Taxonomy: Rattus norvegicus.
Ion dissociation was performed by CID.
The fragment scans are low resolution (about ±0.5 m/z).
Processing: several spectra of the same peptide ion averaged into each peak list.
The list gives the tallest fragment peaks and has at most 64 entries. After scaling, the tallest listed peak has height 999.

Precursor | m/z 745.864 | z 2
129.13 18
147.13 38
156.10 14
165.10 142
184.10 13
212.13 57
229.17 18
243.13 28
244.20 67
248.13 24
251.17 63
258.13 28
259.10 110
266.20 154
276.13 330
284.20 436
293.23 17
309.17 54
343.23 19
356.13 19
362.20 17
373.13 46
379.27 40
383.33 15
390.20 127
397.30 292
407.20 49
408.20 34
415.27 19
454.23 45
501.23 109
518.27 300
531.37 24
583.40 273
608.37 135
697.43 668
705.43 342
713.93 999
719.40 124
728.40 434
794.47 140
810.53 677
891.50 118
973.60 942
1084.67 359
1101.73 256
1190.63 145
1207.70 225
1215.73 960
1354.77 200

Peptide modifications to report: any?
Yes. Modification list: oxidation on M1.

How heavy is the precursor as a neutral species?
It is 1489.713 Da, since (m/z − 1.00728) × 2 gives that value.

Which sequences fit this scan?
M(ox)QNQYLNWLHK
Confidence: 99%

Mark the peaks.
147.13: y1; 284.20: y2; 397.30: y3; 583.40: y4; 697.43: y5; 810.53: y6; 973.60: y7; 1101.73: y8; 1215.73: y9; 608.37: y9++; 276.13: b2; 390.20: b3; 518.27: b4; 794.47: b6; 1207.70: b9; 129.13: y1-H2O; 266.20: y2-H2O; 379.27: y3-H2O; 1084.67: y8-NH3; 258.13: b2-H2O; 259.10: b2-NH3; 373.13: b3-NH3; 501.23: b4-NH3; 891.50: b7-NH3; 1190.63: b9-NH3; 248.13: a2; 362.20: a3